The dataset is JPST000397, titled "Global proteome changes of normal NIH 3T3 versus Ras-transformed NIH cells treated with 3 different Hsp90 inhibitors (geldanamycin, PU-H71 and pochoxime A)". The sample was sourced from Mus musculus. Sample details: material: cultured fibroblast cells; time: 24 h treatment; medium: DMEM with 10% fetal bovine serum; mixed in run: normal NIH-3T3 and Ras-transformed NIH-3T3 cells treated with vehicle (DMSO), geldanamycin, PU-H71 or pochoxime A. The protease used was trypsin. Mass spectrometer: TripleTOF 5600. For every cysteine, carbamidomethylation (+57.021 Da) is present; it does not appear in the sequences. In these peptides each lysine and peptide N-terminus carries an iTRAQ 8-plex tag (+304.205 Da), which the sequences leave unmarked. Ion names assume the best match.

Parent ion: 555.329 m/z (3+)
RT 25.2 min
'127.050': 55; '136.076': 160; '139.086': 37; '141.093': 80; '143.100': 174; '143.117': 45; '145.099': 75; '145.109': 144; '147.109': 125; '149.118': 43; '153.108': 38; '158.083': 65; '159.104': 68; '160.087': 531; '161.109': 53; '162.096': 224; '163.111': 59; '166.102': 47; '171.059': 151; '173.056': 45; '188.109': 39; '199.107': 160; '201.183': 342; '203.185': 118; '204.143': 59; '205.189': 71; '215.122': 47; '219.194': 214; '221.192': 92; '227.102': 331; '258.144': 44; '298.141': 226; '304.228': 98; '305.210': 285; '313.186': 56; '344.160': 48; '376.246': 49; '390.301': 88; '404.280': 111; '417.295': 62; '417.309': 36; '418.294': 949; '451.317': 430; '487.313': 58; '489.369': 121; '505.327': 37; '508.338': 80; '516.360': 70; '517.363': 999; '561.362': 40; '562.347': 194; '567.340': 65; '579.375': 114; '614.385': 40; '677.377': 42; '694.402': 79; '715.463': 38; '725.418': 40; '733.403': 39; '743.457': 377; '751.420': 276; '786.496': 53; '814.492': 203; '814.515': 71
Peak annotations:
517.363  b2
418.294  b1
451.317  y1
743.457  b4
227.102  PE internal
305.210  intact tag
751.420  y4
298.141  PEA internal
814.492  b5
562.347  y2-NH3
199.107  PE-CO internal
489.369  a2
579.375  y2
390.301  a1
694.402  y3
786.496  a5
173.056  GD internal
677.377  y3-NH3
561.362  y2-H2O
733.403  y4-H2O
715.463  a4
Match: LVPEAVGDQK
Estimated confidence: very high
Next best: none
Modifications: only the fixed ones
Elemental formula: C60[13C]14H126N18[15N]2O22
Intensity explained: 55%
Bond coverage: 8 of 9
Source protein: Cysteine--tRNA ligase, cytoplasmic (Cars1, Q9ER72)
Position in protein: 369-378
Measured neutral mass: 1662.965 Da